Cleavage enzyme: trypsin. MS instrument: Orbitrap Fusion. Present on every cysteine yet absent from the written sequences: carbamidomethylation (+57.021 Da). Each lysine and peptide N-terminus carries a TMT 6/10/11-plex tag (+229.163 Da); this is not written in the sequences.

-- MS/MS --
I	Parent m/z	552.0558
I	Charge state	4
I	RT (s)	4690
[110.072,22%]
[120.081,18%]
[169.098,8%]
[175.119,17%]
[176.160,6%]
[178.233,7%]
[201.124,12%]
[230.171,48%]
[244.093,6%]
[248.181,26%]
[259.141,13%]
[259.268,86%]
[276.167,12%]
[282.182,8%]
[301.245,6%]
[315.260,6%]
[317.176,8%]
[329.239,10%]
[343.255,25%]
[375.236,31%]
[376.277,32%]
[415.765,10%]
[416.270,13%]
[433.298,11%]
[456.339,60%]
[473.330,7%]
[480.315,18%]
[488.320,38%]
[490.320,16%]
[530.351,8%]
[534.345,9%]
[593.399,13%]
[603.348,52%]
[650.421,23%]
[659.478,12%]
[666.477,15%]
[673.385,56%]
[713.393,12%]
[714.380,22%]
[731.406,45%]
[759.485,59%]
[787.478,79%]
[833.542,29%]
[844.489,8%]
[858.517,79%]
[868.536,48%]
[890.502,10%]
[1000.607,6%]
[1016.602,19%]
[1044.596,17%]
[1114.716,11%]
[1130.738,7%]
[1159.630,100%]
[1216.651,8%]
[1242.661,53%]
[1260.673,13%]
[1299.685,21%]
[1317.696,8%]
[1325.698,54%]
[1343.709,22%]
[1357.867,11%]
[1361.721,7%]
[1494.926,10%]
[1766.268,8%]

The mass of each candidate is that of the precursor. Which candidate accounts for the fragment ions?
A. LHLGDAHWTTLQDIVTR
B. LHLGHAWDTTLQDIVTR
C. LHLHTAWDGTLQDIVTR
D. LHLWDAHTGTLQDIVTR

B, namely LHLGHAWDTTLQDIVTR. b and y ions with a match: 14 for A, 17 for B, 12 for C and 12 for D.

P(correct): 99%
Peak annotations:
- imm(H), 110.072
- y1+, 175.119
- internal-VT, 201.124
- cleaved tag, 230.171
- internal-QD, 244.093
- y2-NH3+, 259.141
- y2+, 276.167
- a1+, 315.260
- b1+, 343.255
- y3+, 375.236
- b2+, 480.315
- y4+, 488.320
- b3+, 593.399
- y5+, 603.348
- b4+, 650.421
- y6-H2O+, 713.393
- y6-NH3+, 714.380
- y6+, 731.406
- a5+, 759.485
- b5+, 787.478
- y7+, 844.489
- b6+, 858.517
- a7+, 1016.602
- b7+, 1044.596
- b8+, 1159.630
- b9-H2O+, 1242.661
- b9+, 1260.673
- b10-H2O+, 1343.709
- b10+, 1361.721